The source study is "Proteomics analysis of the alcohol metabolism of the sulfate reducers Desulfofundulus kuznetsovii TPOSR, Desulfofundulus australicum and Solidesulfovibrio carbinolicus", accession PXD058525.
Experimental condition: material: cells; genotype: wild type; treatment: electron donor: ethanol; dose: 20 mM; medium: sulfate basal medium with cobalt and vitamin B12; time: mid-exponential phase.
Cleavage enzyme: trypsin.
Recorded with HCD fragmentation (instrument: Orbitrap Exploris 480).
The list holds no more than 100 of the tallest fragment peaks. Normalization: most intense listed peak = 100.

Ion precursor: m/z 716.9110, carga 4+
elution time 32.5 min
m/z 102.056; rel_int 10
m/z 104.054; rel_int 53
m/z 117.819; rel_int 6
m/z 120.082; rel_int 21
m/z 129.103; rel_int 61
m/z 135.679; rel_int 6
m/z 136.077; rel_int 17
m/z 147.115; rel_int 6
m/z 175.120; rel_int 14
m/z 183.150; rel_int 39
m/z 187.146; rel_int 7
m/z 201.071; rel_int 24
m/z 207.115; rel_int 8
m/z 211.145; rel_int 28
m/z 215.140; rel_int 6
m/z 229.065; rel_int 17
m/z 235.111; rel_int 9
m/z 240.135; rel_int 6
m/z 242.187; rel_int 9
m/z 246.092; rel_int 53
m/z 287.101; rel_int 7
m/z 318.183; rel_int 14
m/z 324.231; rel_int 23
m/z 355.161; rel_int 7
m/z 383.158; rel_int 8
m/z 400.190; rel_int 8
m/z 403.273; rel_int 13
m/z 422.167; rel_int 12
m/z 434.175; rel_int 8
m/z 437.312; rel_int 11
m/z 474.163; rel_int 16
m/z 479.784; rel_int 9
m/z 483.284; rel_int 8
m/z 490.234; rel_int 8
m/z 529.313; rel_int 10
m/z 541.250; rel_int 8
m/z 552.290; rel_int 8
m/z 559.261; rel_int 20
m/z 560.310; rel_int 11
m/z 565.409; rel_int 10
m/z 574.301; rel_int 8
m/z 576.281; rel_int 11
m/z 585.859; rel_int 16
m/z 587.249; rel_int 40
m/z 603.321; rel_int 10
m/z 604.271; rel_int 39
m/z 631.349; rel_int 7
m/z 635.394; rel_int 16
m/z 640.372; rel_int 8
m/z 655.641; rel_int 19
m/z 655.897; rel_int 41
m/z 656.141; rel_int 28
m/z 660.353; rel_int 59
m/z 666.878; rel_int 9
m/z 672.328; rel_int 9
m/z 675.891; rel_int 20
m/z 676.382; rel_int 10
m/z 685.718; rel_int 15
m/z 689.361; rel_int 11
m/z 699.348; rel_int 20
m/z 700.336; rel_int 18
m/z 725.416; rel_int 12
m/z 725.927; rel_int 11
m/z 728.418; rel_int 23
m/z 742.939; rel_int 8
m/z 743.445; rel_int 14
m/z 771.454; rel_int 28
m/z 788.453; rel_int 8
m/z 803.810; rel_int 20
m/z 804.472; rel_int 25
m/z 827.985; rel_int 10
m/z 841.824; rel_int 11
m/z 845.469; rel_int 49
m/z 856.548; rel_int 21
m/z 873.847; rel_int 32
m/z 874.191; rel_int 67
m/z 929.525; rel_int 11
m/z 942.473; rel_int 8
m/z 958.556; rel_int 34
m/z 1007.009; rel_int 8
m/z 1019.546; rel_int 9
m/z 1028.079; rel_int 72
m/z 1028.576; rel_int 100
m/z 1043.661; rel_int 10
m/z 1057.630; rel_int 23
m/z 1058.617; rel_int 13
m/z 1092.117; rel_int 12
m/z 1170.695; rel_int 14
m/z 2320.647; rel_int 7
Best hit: MNPILLKPTSDLGSQVIVLGKPVGTMR
How sure: 0.99
Runners-up: -
PTMs: none
Formula: C127H222N34O36S2
Mass error: +4.2 ppm
Protein: Cobyric acid synthase (cobQ, A0A4P6HPK2)
Residues: 442-468
Measured neutral mass: 2863.615 Da
What each peak is: 104.05 = imm. M; 175.12 = y1; 229.07 = b2-NH3; 246.09 = b2; 324.23 = PIL internal; 437.31 = PILL internal; 479.78 = y9 2+; 529.31 = y10 2+; 552.29 = b5-NH3; 565.41 = PILLK internal; 585.86 = y11 2+; 635.39 = y12 2+; 655.64 = y25 4+; 655.90 = y25 4+ 13C; 660.35 = y6; 685.72 = y20 3+; 728.42 = y21 3+; 742.94 = y14 2+; 743.45 = y14 2+ 13C; 771.45 = y15 2+; 788.45 = y7; 803.81 = y23 3+; 827.99 = y16 2+; 845.47 = y8; 873.85 = y25 3+; 958.56 = y9; 1019.55 = y20-NH3 2+; 1028.08 = y20 2+; 1028.58 = y20 2+ 13C; 1057.63 = y10; 1092.12 = y21 2+; 1170.70 = y11